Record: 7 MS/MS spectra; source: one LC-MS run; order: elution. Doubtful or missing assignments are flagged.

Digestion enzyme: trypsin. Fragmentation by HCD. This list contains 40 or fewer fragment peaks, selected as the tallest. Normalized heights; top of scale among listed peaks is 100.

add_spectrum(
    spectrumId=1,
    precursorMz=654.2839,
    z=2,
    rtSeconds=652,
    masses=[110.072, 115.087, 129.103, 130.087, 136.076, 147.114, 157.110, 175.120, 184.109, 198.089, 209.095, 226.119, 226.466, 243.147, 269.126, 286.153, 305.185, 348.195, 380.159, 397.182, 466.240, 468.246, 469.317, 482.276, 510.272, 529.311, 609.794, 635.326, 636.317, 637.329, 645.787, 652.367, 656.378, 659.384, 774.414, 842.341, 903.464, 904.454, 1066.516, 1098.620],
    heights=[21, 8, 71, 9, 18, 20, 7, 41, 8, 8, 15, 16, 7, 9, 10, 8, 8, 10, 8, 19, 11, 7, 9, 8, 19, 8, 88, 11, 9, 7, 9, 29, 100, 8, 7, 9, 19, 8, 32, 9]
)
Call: RPDDDAGDAYGR, uncertain, 60%
Ion assignments: 136.076 is imm. Y; 157.110 is y(1)-H2O; 175.120 is y(1); 466.240 is y(4); 842.341 is b(8)

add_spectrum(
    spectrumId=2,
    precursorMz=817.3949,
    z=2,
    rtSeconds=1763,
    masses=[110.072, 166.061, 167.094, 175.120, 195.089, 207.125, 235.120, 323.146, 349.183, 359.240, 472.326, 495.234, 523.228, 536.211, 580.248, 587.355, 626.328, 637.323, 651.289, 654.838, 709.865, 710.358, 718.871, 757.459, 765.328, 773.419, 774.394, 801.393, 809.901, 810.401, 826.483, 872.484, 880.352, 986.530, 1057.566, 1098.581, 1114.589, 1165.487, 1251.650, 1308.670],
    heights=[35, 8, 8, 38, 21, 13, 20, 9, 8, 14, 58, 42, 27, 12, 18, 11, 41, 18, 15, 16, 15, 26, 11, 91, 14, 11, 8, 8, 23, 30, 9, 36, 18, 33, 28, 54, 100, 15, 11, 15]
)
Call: DGEPHPVEPVIDSSR, probable, 90%
Explained intensity: 16%
Ion assignments: 110.072 is imm. H; 175.120 is y(1); 349.183 is y(3); 536.211 is b(5); 773.419 is y(7); 1098.581 is y(10)

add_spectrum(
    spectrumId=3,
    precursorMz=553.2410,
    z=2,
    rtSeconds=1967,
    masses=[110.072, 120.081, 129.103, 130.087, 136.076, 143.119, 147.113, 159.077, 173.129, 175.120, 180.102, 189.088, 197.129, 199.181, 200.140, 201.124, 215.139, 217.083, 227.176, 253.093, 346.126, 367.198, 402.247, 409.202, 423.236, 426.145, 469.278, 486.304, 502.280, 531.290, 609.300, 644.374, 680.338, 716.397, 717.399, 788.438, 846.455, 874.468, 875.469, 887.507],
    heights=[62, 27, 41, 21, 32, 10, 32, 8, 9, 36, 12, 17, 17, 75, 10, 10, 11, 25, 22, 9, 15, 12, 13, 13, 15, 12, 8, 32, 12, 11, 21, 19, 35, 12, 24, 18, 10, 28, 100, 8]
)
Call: [+42.0106]-MDHAADTFR, secure, 99%
Explained intensity: 24%
Ion assignments: 110.072 is imm. H; 120.081 is imm. F; 175.120 is y(1); 409.202 is y(7) 2+; 423.236 is y(3); 426.145 is b(3); 609.300 is y(5); 680.338 is y(6)

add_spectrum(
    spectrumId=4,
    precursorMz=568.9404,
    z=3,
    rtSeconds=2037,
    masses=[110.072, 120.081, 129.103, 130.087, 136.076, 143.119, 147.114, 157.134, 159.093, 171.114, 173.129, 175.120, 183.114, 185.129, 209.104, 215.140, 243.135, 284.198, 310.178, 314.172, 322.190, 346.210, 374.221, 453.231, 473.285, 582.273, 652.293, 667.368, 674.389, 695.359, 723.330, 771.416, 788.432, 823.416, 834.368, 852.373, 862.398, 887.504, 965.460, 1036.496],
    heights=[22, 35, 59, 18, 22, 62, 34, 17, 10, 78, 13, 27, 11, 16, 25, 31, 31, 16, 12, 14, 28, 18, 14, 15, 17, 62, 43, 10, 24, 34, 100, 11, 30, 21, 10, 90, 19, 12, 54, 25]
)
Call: VGSIGDNSLGGWHSYR, uncertain, 60%
Ion assignments: 110.072 is imm. H; 129.103 is a(2); 136.076 is imm. Y; 159.093 is imm. W; 175.120 is y(1); 862.398 is y(7)

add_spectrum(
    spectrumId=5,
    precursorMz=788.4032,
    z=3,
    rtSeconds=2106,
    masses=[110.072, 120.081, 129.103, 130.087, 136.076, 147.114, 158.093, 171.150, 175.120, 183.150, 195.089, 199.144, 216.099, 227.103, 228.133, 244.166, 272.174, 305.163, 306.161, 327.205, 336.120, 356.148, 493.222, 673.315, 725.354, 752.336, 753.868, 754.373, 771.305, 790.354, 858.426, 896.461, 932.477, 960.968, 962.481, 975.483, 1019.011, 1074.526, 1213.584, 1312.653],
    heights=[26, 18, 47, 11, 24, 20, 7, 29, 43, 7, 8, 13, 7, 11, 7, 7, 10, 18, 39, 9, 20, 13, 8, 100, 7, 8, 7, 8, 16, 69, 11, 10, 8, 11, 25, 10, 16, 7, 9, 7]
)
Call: VVQSSATLAGHVNHPIFSPDMR, secure, 99%
Explained intensity: 41%
Ion assignments: 110.072 is imm. H; 120.081 is imm. F; 158.093 is y(1)-NH3; 171.150 is a(2); 175.120 is y(1); 199.144 is b(2); 306.161 is y(2); 327.205 is b(3); 725.354 is y(12) 2+; 752.336 is y(6); 753.868 is y(13) 2+; 754.373 is y(13) 2+ isotope; 896.461 is y(16) 2+; 962.481 is y(8); 975.483 is y(18) 2+; 1019.011 is y(19) 2+; 1074.526 is y(20)-NH3 2+; 1213.584 is y(10); 1312.653 is y(11)

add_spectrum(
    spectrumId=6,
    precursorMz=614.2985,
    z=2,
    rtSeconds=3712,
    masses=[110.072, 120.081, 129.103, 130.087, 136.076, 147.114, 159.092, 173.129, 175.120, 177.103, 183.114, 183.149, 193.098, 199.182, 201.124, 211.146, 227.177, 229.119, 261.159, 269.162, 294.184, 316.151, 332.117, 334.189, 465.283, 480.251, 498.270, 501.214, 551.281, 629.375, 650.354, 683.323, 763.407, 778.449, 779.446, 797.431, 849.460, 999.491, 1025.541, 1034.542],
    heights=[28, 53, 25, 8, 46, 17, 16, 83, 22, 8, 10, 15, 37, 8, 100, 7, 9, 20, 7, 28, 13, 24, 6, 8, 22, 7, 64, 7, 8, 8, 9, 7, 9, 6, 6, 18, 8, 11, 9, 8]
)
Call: DIDSFVAADFK, secure, 99%
Explained intensity: 39%
Ion assignments: 120.081 is imm. F; 129.103 is y(1)-H2O; 130.087 is y(1)-NH3; 147.114 is y(1); 201.124 is a(2); 229.119 is b(2); 294.184 is y(2); 316.151 is a(3); 480.251 is y(4); 551.281 is y(5); 650.354 is y(6); 797.431 is y(7); 999.491 is y(9)

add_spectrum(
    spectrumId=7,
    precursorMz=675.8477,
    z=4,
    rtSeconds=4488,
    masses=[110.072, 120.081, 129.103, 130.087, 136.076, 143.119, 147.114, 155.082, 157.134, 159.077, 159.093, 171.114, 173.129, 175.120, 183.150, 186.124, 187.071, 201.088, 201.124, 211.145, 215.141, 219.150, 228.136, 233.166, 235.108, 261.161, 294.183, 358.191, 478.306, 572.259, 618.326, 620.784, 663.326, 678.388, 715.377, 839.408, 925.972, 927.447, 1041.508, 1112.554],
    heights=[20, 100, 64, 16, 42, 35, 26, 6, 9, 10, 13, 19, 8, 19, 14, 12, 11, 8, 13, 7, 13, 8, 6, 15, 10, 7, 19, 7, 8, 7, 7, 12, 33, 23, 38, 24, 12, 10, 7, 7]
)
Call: DFIHDIGEKIEEAVGFGKPSADVAR, uncertain, 60%
Ion assignments: 110.072 is imm. H; 120.081 is imm. F; 175.120 is y(1); 228.136 is internal-AVG; 235.108 is a(2); 358.191 is y(7) 2+; 618.326 is y(6); 715.377 is y(7); 1112.554 is b(21)-NH3 2+